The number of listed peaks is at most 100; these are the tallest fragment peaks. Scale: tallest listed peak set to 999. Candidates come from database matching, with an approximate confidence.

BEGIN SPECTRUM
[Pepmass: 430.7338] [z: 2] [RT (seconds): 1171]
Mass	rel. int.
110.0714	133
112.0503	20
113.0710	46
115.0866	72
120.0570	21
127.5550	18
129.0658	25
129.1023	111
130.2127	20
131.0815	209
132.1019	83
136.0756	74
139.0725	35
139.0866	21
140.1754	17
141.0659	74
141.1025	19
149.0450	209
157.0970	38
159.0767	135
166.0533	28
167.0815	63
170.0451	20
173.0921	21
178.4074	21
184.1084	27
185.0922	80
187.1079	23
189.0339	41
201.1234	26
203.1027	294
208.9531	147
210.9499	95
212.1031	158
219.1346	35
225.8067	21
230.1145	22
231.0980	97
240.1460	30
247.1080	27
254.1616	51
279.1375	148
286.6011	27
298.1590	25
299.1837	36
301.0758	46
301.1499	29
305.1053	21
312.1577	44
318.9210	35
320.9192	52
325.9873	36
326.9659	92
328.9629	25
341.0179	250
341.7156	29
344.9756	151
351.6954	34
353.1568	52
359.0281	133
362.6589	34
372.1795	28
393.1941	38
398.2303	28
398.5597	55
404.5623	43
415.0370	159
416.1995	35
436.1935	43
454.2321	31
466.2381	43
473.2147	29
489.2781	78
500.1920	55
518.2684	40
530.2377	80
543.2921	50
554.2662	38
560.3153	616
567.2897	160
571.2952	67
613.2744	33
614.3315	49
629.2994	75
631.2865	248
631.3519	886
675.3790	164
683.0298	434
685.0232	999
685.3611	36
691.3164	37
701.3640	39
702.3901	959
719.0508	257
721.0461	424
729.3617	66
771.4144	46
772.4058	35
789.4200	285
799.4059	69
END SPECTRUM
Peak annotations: [(702.3901, "y7"), (631.3519, "y6"), (560.3153, "y5"), (789.4200, "y8"), (131.0815, "a2"), (212.1031, "b3-18"), (159.0767, "b2"), (132.1019, "y1"), (489.2781, "y4"), (141.0659, "b2-18"), (729.3617, "b8"), (543.2921, "y5-17"), (614.3315, "y6-17"), (771.4144, "y8-18"), (701.3640, "a8"), (685.3611, "y7-17"), (299.1837, "int AAR"), (219.1346, "y2"), (351.6954, "y7^2+"), (301.1499, "b4"), (201.1234, "y2-18"), (230.1145, "b3")]
Candidates: {"ASAAARNSL": "near certain"}
Modified residues: none
Molecular formula: C34H61N13O13
Calculated mass: 859.4512 Da
Error: +2.2 ppm
Intensity explained: 36%
Bonds covered: 7 of 8
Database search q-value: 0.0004
Protein match: RNA-binding protein 4 (RBM4, Q9BWF3)

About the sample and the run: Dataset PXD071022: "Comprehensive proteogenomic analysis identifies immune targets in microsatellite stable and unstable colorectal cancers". The sample was prepared from Homo sapiens. Recorded for this sample: material: primary tumor tissue (colon); clinical group: colorectal adenocarcinoma; extract: HLA class I peptides (W6/32 immunoprecipitation). No enzymatic digestion preceded the measurement of these peptides. Run on Orbitrap Ascend.